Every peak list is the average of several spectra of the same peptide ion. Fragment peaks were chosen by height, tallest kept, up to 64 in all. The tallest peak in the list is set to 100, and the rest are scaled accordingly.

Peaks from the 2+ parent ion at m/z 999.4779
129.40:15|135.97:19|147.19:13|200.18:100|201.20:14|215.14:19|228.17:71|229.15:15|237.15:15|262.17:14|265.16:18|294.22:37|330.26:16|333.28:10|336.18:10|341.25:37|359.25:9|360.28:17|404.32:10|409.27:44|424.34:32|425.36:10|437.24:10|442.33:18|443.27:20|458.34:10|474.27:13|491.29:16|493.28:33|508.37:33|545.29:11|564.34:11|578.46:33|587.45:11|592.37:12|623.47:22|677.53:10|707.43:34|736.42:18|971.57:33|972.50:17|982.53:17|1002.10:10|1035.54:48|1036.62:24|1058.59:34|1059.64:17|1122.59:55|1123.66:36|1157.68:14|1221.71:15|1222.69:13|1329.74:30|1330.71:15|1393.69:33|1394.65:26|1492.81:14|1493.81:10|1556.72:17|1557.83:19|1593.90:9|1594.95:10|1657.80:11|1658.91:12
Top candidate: NILTYGDVSPNM(ox)VSSAADK
Estimated confidence: 0.99
Other possibilities: none
Modified residues: oxidation on M12
Formula: C84H136N22O32S
Monoisotopic mass: 1996.9412 Da
Residues the ladder does not order: N1-I2, G6-D7, P10-M12
Fragment ions: [(147.19, "y_1"), (200.18, "a_2"), (228.17, "b_2"), (262.17, "y_2"), (333.28, "y_3"), (341.25, "b_3"), (404.32, "y_4"), (424.34, "b_4-H2O"), (442.33, "b_4"), (474.27, "y_5-NH3"), (491.29, "y_5"), (578.46, "y_6"), (587.45, "b_5-H2O"), (677.53, "y_7"), (1035.54, "y_10"), (1036.62, "y_10 13C"), (1122.59, "y_11"), (1123.66, "y_11 13C"), (1157.68, "b_11-NH3"), (1221.71, "y_12"), (1222.69, "y_12 13C"), (1393.69, "y_14"), (1394.65, "y_14 13C"), (1556.72, "y_15"), (1557.83, "y_15 13C"), (1657.80, "y_16"), (1658.91, "y_16 13C")]

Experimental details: The sample comes from Zea mays. Fragmentation: HCD. Fragment masses are of low resolution, good to about 0.5 m/z.